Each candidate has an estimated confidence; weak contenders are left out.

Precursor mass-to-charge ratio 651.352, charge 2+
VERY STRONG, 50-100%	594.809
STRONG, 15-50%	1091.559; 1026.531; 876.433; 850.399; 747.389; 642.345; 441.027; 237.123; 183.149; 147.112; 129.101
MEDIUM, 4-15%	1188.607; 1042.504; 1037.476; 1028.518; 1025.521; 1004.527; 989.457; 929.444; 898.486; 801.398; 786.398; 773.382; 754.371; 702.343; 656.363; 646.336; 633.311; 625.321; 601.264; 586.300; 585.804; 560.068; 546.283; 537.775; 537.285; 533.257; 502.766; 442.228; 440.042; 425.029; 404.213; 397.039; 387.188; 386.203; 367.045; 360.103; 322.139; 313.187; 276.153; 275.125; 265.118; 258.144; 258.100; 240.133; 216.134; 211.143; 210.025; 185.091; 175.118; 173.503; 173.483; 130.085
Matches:
1. LPSKETIEQEK	0.99
Share of listed intensity explained: 63%
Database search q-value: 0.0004
Observed mass: 1300.689 Da
Peptide ends: one end was not made by the enzyme
Marked peaks:
- 129.101: y1-H2O
- 130.085: y1-NH3
- 147.112: y1
- 183.149: a2
- 185.091: int(PS)
- 211.143: b2
- 216.134: int(SK)
- 258.144: y2-H2O
- 276.153: y2
- 313.187: int(PSK)
- 386.203: y3-H2O
- 387.188: y3-NH3
- 404.213: y3
- 442.228: int(PSKE)
- 502.766: y8++
- 533.257: y4
- 537.285: y9-H2O++
- 537.775: y9-NH3++
- 546.283: y9++
- 585.804: y10-H2O++
- 586.300: y10-NH3++
- 594.809: y10++
- 642.345: precursor-H2O++
- 646.336: y5
- 656.363: b6
- 747.389: y6
- 876.433: y7
- 898.486: b8
- 1004.527: y8
- 1026.531: b9
- 1091.559: y9
- 1188.607: y10

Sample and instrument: Sample: Mus musculus. Digestion: trypsin. The fragmentation method was HCD, and the measurements were made on Orbitrap Fusion Lumos.